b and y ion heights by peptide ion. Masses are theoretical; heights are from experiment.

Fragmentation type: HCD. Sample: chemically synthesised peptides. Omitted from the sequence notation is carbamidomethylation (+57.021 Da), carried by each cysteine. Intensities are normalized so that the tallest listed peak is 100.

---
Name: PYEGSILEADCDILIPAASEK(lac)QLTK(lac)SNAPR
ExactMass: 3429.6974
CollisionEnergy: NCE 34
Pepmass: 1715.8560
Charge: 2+
mzs: [175.119, 261.123, 272.172, 390.166, 447.187, 534.219, 544.284, 647.304, 760.388, 845.448, 1075.494, 1286.706, 1741.908]
intensities: [12, 24, 14, 28, 23, 21, 14, 14, 22, 26, 18, 13, 100]
assignment: ["y1", "b2", "y2", "b3", "b4", "b5", "y5", "b6", "b7", "y7", "b10", "y10", "y15"]

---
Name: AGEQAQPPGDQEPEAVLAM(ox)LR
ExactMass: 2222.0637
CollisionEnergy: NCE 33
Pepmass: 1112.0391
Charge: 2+
mzs: [129.066, 175.119, 258.108, 386.167, 457.204, 585.263, 694.348, 771.385, 789.465, 819.911, 1015.560, 1079.475, 1444.710, 1541.763, 1638.816]
intensities: [6, 18, 15, 20, 21, 8, 6, 11, 5, 100, 31, 18, 6, 11, 48]
assignment: ["b2", "y1", "b3", "b4", "b5", "b6", "y12++", "y14++", "y7", "y15++", "y9", "b11", "y13", "y14", "y15"]

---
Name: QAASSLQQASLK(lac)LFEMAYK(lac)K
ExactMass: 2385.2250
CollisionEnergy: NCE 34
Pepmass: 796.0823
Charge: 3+
mzs: [136.074, 147.113, 200.103, 271.140, 347.229, 358.172, 445.204, 494.744, 510.292, 558.288, 581.329, 643.341, 686.347, 699.883, 712.370, 814.405, 841.412, 885.442, 903.459, 972.474, 988.481, 1085.559, 1101.565, 1285.675, 1301.681, 1398.759, 1414.765, 1501.797, 1572.834]
intensities: [18, 26, 20, 11, 90, 5, 10, 1, 69, 21, 53, 9, 22, 1, 62, 14, 55, 15, 1, 12, 100, 31, 77, 11, 37, 3, 10, 17, 6]
assignment: ["imm(Y)", "y1", "b2", "b3", "y2", "b4", "b5", "y7++", "y3", "b6", "y4", "b12++", "b7", "b13++", "y5", "b8", "y6", "b9", "b16++", "b10", "y7", "b11", "y8", "b12", "y9", "b13", "y10", "y11", "y12"]

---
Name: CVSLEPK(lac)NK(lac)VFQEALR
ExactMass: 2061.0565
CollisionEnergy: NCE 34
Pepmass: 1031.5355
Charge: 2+
mzs: [175.119, 288.203, 359.240, 488.283, 616.341, 723.869, 737.407, 763.410, 858.470, 862.478, 1062.594, 1176.637, 1376.753, 1473.806, 1602.849, 1715.933, 1802.965]
intensities: [13, 4, 9, 6, 9, 2, 11, 19, 2, 14, 9, 20, 5, 100, 17, 4, 9]
assignment: ["y1", "y2", "y3", "y4", "y5", "b11++", "y11++", "y6", "y13++", "y7", "y8", "y9", "y10", "y11", "y12", "y13", "y14"]

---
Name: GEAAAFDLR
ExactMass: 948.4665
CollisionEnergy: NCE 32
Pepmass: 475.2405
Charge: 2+
mzs: [175.119, 187.071, 258.108, 275.653, 288.203, 329.146, 346.690, 400.183, 403.230, 547.251, 550.298, 621.336, 662.278, 692.373, 763.410]
intensities: [51, 100, 45, 1, 86, 6, 3, 1, 17, 1, 29, 67, 2, 60, 51]
assignment: ["y1", "b2", "b3", "y4++", "y2", "b4", "y6++", "b5", "y3", "b6", "y4", "y5", "b7", "y6", "y7"]

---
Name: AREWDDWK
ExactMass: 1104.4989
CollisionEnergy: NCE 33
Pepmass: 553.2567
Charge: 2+
mzs: [147.113, 228.146, 272.137, 333.192, 357.188, 387.164, 448.219, 480.204, 543.267, 563.246, 658.294, 749.325, 773.321, 878.368, 959.401]
intensities: [19, 2, 1, 32, 2, 1, 4, 1, 2, 1, 19, 1, 100, 2, 9]
assignment: ["y1", "b2", "b4++", "y2", "b3", "b6++", "y3", "b7++", "b4", "y4", "b5", "y5", "b6", "y6", "b7"]

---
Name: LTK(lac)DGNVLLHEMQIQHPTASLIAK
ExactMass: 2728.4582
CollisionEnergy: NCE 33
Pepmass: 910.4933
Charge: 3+
mzs: [147.113, 215.139, 218.150, 331.234, 400.747, 415.255, 444.318, 469.277, 530.282, 531.350, 587.304, 589.848, 602.387, 646.846, 701.346, 703.435, 712.366, 719.398, 776.395, 783.919, 800.415, 800.488, 832.937, 852.448, 908.991, 913.499, 937.547, 965.533, 1015.067, 1064.546, 1065.605, 1072.088, 1100.065, 1100.599, 1143.581, 1158.112, 1163.642, 1178.689, 1200.123, 1256.665, 1258.171, 1292.184, 1292.684, 1306.748, 1308.694, 1423.725, 1437.788, 1551.784, 1566.831, 1664.868, 1703.890, 1792.926, 1816.974, 1929.985]
intensities: [25, 14, 36, 13, 4, 6, 6, 7, 9, 8, 1, 2, 8, 4, 6, 8, 3, 5, 8, 9, 16, 100, 3, 44, 26, 3, 31, 25, 10, 2, 18, 6, 6, 26, 14, 36, 6, 13, 7, 5, 19, 4, 10, 8, 2, 7, 16, 9, 12, 12, 12, 10, 4, 2]
assignment: ["y1", "b2", "y2", "y3", "y8++", "b3", "y4", "y9++", "b4", "y5", "b5", "y11++", "y6", "b11++", "b6", "y7", "b12++", "y13++", "b13++", "y14++", "b7", "y8", "b14++", "y15++", "y16++", "b8", "y9", "y17++", "y18++", "b18++", "y10", "y19++", "b19++", "y20++", "b20++", "y21++", "b10", "y11", "b21++", "b22++", "y22++", "b23++", "b11", "y12", "y23++", "b12", "y13", "b13", "y14", "b14", "y15", "b15", "y16", "b16"]

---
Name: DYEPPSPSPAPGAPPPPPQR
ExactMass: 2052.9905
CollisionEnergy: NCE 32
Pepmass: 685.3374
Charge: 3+
mzs: [175.119, 249.145, 279.098, 297.672, 346.198, 394.724, 400.230, 408.140, 497.283, 505.193, 594.336, 602.246, 634.841, 689.278, 691.389, 775.410, 788.441, 823.936, 873.362, 916.500, 969.989, 1013.553, 1041.452, 1084.590, 1181.643, 1266.564, 1365.727]
intensities: [44, 4, 31, 29, 55, 100, 1, 11, 15, 1, 53, 1, 5, 3, 41, 5, 64, 47, 1, 4, 4, 23, 1, 6, 1, 12, 1]
assignment: ["y1", "y4++", "b2", "y5++", "y6++", "y7++", "y3", "b3", "y4", "b4", "y5", "b5", "y13++", "b6", "y6", "y16++", "y7", "y17++", "b8", "y9", "y19++", "y10", "b10", "y11", "y12", "b13", "y14"]

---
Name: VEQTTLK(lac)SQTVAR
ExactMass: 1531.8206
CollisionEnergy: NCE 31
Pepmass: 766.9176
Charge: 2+
mzs: [175.119, 229.118, 246.156, 345.224, 357.177, 446.272, 480.256, 544.285, 574.331, 644.343, 652.862, 661.363, 717.383, 861.479, 974.563, 1075.611, 1176.658, 1304.717]
intensities: [82, 58, 24, 20, 20, 14, 2, 10, 15, 19, 5, 100, 18, 90, 90, 79, 43, 22]
assignment: ["y1", "b2", "y2", "y3", "b3", "y4", "b8++", "b9++", "y5", "b11++", "y11++", "y6", "y12++", "y7", "y8", "y9", "y10", "y11"]

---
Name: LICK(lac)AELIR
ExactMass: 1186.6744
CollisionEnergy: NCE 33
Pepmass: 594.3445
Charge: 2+
mzs: [175.119, 227.175, 288.203, 401.245, 401.287, 530.330, 601.367, 801.483]
intensities: [44, 23, 11, 2, 21, 28, 100, 77]
assignment: ["y1", "b2", "y2", "y6++", "y3", "y4", "y5", "y6"]